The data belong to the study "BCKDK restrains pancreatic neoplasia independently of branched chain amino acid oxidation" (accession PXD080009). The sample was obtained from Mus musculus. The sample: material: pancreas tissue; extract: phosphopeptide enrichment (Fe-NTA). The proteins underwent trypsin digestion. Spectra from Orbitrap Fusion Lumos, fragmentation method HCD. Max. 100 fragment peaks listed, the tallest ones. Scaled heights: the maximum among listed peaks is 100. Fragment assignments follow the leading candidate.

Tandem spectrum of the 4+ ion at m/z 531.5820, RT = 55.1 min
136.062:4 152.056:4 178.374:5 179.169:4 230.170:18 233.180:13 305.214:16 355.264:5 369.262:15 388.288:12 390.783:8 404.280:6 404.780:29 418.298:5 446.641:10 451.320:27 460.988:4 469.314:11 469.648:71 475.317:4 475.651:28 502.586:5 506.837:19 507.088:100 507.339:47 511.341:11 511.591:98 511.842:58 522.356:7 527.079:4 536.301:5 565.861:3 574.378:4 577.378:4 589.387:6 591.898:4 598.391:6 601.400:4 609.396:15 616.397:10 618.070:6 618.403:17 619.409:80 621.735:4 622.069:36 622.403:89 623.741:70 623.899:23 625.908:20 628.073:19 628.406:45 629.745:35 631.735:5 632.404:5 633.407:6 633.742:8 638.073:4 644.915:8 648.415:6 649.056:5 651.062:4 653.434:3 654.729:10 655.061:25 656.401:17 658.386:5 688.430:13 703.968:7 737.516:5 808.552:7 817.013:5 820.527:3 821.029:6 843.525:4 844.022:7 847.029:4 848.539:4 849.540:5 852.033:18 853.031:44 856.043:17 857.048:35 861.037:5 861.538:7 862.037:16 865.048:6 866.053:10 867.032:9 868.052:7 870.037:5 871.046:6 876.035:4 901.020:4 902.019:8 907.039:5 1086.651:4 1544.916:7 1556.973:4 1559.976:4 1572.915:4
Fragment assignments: 451.320 (y1); 522.356 (y2); 619.409 (y3); 658.386 (y6²⁺); 737.516 (b1); 369.262 (b1²⁺); 808.552 (b2); 404.780 (b2²⁺); 446.641 (b4³⁺); 601.400 (y3-H2O); 688.430 (y4-H3PO4); 609.396 (y6-H3PO4²⁺); 644.915 (y7-H3PO4²⁺); 703.968 (b5-H3PO4²⁺); 507.088 (prec-H3PO4⁴⁺); 527.079 (prec-H2O⁴⁺); 305.214 (whole tag); 507.339 (prec-H3PO4⁴⁺ 13C)
Likeliest peptide: (tmtpro)-K(tmtpro)APK(tmtpro)S(ph)PAK(tmtpro)
Probability: 0.99
Alternatives: nothing close
Mods: a TMTpro tag on the N-terminus, a TMTpro tag on K1, a TMTpro tag on K4, phosphorylation on S5 and a TMTpro tag on K8
Calculated mass: 2122.3022 Da
Share of listed intensity explained: 25%
Backbone bonds with an ion: 6 of 7
Protein's organism: Mus musculus
Neutral mass: 2122.299 Da
Order not shown by the fragments: P3-K4